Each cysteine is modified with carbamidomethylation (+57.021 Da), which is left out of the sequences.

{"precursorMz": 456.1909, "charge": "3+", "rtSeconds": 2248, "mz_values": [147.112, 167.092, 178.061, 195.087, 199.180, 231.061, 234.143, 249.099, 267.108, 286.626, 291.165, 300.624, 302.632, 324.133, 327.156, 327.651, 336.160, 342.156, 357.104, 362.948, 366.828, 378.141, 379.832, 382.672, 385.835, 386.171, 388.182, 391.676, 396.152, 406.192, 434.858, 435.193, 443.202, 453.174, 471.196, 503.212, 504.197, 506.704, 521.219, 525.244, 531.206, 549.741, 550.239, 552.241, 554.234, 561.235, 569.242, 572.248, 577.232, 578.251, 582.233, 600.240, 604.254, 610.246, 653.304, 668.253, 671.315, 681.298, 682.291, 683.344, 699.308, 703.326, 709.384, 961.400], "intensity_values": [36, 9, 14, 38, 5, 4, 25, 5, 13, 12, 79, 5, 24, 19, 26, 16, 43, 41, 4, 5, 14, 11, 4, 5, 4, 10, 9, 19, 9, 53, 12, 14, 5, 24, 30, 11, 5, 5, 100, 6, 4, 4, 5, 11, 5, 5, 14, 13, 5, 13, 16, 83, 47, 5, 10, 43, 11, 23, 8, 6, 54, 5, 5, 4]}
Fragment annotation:
147.112	y1 +K
234.143	y2 +S
291.165	y3 +G
406.192	y4 +D
521.219	y5 +D
668.253	y6 +M[Oxidation]
610.246	y11(2+)
342.156	b3 +FGH
471.196	b4 +E
600.240	b5 +E
300.624	b5(2+)
699.308	b6 +V
388.182	y4-18
195.087	y4-17(2+)
503.212	y5-18
504.197	y5-17
604.254	y6-64
703.326	y7-64
578.251	y11-64(2+)
582.233	b5-18
681.298	b6-18
443.202	a4
572.248	a5
671.315	a6
434.858	prec-64(3+)
231.061	int DD
249.099	int HE-18
267.108	int HE
378.141	int HEE-18
396.152	int HEE
453.174	int GHEE
435.193	prec-64(3+) M+1
Best match: FGHEEVM[Oxidation]DDGSK
ID confidence: 99%
Lower-ranked matches: none in contention
Mods: oxidation on M7
Calculated monoisotopic mass: 1365.5507 Da
Precursor mass error: +0.1 ppm
Intensity explained: 72%
Cleavages seen: 10 of 11
Organism: Bdellovibrio bacteriovorus
Measured neutral mass: 1365.551 Da

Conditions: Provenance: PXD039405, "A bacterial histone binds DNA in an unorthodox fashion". Experimental condition: organism: Bdellovibrio bacteriovorus; material: cells; extract: whole cell extract; method: Q Exactive, HCD, 120 min gradient. Protein cleavage by trypsin. Ions fragmented via HCD.